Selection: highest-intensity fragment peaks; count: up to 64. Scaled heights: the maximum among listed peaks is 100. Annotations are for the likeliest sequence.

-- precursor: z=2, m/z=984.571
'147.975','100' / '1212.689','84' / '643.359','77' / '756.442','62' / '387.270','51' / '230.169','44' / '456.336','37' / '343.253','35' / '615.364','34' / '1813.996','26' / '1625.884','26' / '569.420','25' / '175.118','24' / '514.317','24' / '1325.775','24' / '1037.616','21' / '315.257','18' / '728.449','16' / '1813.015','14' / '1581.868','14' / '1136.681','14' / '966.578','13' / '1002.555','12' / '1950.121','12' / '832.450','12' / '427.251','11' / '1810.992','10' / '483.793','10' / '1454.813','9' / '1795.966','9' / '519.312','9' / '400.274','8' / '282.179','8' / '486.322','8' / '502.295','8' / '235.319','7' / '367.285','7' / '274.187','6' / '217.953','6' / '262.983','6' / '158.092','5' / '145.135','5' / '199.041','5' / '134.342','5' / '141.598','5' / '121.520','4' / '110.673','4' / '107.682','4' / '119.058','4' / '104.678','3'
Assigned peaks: {"y1-NH3": 158.092, "y1": 175.118, "whole tag": 230.169, "y2": 274.187, "internal PLA": 282.179, "a1": 315.257, "b1": 343.253, "y3": 387.270, "b2": 400.274, "a3": 486.322, "y4": 502.295, "b3": 514.317, "a4": 615.364, "b4": 643.359, "a5": 728.449, "b5": 756.442, "y8": 832.450, "b7": 966.578, "y10": 1002.555, "b8": 1037.616, "b9": 1136.681, "y12": 1212.689, "y13": 1325.775, "y14": 1454.813, "b14": 1581.868, "y16": 1625.884}
Putative peptide: (tmt)-LGNELPLAVASTADLVR [99%]
PTMs: a TMT 6/10/11-plex tag on the N-terminus | Theoretical neutral mass: 1967.1254 Da | Protein match: LAS1 like ribosome biosis factor (LAS1L, A0A8C0Z359) | Residues: 80-96 | Organism: Canis lupus | Precursor neutral mass: 1967.127 Da

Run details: The sample was taken from Canis lupus familiaris. The sample: strain: MDCK-II. Proteins were digested with trypsin. Instrument for these spectra: Orbitrap Fusion Lumos.